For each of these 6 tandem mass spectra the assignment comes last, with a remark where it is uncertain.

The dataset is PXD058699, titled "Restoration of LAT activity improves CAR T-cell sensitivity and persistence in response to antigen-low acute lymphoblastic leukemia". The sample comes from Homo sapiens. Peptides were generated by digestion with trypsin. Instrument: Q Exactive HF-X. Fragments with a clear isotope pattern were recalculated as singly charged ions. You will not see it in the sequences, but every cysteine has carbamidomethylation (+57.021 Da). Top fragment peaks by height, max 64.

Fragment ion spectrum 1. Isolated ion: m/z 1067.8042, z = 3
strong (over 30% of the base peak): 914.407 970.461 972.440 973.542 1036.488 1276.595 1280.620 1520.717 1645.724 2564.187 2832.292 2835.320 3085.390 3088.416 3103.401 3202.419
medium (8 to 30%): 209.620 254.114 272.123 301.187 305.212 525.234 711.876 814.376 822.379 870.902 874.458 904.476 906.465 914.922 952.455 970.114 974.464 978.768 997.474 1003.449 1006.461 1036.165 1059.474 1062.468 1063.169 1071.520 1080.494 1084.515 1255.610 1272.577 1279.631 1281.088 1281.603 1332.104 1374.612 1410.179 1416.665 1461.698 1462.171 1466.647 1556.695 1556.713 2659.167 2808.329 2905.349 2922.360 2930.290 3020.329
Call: SPSPSSPAAVNHHSSSDIS(ph)PVSNESTSSSPGK (toss-up)
Annotation: 301.187 -> y3; 1080.494 -> y11; 1276.595 -> y13; 1556.695 -> y15; 2659.167 -> y26; 2930.290 -> y29; 272.123 -> b3; 1645.724 -> b17; 1062.468 -> y11-H2O; 1272.577 -> y25-H2O++; 1281.088 -> y26-H3PO4++; 2832.292 -> y29-H3PO4; 1416.665 -> y29-H3PO4++; 254.114 -> b3-H2O; 525.234 -> b6-H2O; 870.902 -> b18-H2O++; 914.407 -> b19-H3PO4++

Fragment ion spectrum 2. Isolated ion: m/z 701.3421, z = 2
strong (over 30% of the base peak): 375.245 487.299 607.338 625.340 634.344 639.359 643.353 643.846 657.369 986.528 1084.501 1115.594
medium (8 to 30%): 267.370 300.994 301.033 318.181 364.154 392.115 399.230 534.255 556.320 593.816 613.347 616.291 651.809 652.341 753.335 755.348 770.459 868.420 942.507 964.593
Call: VAFSEITS(ph)PSKR (near certain)
Mods: phosphorylation on S8
Formula: C58H97N16O22P
Monoisotopic mass: 1400.6701 Da
Mass error: -0.3 ppm
Intensity explained: 41%
Bonds covered: 6 of 11
Annotation: 487.299 -> y4; 755.348 -> y6; 868.420 -> y7; 1084.501 -> y9; 616.291 -> y10++; 651.809 -> y11++; 318.181 -> b3; 534.255 -> b5; 556.320 -> y5-H3PO4; 657.369 -> y6-H3PO4; 770.459 -> y7-H3PO4; 986.528 -> y9-H3PO4

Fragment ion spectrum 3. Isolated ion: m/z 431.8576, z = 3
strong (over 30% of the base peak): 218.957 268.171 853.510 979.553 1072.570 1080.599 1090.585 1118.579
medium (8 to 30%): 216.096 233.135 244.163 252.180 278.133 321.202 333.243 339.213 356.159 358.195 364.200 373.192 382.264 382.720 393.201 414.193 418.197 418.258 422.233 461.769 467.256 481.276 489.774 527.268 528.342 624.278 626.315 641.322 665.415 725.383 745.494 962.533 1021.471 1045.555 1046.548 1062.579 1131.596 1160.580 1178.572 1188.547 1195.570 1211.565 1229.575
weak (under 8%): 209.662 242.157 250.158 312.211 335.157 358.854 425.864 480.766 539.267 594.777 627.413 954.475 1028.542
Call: RSSSHSS(ph)PGSPK (likely); alternatively RSSSHS(ph)SPGSPK (long shot)
These differ only in where the modification sits.
Annotation (top candidate): 244.163 -> y2; 418.197 -> b4; 278.133 -> b5++; 467.256 -> y5-H2O; 641.322 -> y7-H3PO4; 624.278 -> b6-H2O; 356.159 -> b7-H3PO4++

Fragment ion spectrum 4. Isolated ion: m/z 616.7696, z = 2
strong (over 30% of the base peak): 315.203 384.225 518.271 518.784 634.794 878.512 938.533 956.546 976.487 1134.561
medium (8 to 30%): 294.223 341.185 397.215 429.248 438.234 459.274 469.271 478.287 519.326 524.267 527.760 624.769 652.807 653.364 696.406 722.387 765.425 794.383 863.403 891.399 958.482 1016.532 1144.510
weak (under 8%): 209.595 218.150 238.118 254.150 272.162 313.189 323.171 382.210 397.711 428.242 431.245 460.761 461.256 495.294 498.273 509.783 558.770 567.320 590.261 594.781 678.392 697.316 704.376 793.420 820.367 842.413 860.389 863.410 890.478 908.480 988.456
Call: SALS(ph)PSKS(ph)PAK (near certain)
Mods: phosphorylation on S4 and phosphorylation on S8
Formula: C46H83N13O22P2
Monoisotopic mass: 1231.5251 Da
Mass error: -0.4 ppm
Intensity explained: 24%
Bonds covered: 4 of 10
Annotation: 218.150 -> y2; 315.203 -> y3; 794.383 -> y7; 272.162 -> b3; 384.225 -> y4-H3PO4; 696.406 -> y7-H3PO4; 863.403 -> y8-H3PO4; 976.487 -> y9-H3PO4; 524.267 -> y10-H3PO4++; 254.150 -> b3-H2O; 341.185 -> b4-H3PO4; 438.234 -> b5-H3PO4; 653.364 -> b7-H3PO4; 820.367 -> b8-H3PO4; 988.456 -> b10-H3PO4; 313.189 -> int(PSK)

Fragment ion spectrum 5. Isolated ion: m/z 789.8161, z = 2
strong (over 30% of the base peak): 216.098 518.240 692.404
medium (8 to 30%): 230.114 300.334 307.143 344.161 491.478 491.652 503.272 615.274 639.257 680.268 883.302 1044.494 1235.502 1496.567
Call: SQQTSFQSS(ph)PCNK (likely); alternatively SQQTSFQS(ph)SPCNK (long shot)
These differ only in where the modification sits.
Annotation (top candidate): 518.240 -> y4; 216.098 -> b2; 344.161 -> b3; 883.302 -> y7-NH3

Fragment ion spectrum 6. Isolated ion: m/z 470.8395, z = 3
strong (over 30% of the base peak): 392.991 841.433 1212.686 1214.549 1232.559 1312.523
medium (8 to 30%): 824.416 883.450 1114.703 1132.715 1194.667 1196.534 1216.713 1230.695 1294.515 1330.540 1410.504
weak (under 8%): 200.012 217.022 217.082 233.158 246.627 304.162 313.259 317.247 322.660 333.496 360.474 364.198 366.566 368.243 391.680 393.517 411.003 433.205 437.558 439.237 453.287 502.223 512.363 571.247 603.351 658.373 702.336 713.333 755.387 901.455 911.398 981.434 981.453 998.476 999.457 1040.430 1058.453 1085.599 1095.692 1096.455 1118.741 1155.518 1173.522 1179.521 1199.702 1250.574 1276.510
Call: SEDRRS(ph)S(ph)EER (very likely)
Mods: phosphorylation on S6 and phosphorylation on S7
Formula: C46H81N19O28P2
Monoisotopic mass: 1409.4974 Da
Mass error: -0.5 ppm
Intensity explained: 10%
Bonds covered: 5 of 9
Annotation: 304.162 -> y2; 433.205 -> y3; 360.474 -> y7+++; 217.082 -> b2; 322.660 -> b5++; 502.223 -> y4-H3PO4; 981.434 -> y7-H3PO4; 1096.455 -> y8-H3PO4; 713.333 -> b6-H3PO4; 1410.504 -> p